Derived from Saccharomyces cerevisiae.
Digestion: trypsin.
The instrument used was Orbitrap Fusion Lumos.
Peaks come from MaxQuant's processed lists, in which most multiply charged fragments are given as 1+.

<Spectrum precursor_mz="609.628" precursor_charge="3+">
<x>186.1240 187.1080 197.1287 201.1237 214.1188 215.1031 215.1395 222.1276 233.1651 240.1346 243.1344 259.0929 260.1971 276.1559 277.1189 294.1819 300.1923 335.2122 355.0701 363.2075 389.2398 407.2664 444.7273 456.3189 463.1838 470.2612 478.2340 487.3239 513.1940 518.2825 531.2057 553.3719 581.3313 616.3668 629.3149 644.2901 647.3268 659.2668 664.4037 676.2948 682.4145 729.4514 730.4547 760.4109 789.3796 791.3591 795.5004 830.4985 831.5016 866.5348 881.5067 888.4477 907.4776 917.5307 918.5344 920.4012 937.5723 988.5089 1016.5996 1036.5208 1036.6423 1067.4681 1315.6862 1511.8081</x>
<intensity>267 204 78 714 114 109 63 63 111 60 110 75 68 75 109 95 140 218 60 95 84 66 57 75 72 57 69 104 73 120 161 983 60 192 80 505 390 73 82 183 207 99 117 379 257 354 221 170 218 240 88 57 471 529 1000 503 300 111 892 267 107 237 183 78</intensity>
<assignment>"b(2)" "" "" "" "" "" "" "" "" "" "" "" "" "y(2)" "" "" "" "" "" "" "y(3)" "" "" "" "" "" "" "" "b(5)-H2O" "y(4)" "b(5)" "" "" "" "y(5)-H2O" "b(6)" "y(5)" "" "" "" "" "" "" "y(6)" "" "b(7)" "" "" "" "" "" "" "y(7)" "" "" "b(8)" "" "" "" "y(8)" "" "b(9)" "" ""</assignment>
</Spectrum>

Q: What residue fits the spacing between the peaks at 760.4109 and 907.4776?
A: They sit 147.0667 apart, and that matches phenylalanine (F) (residue mass 147.0684).

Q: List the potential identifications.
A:
- KGDDDIFEFLEELEK (prob. 99%)

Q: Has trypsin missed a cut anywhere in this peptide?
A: 1, on the C-terminal side of K1.

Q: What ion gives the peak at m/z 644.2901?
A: The signal at m/z 644.2901 is annotated b(6): the first 6 residues (KGDDDI), charge 1+.

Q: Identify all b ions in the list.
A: b2, b5, b6, b7, b8 and b9.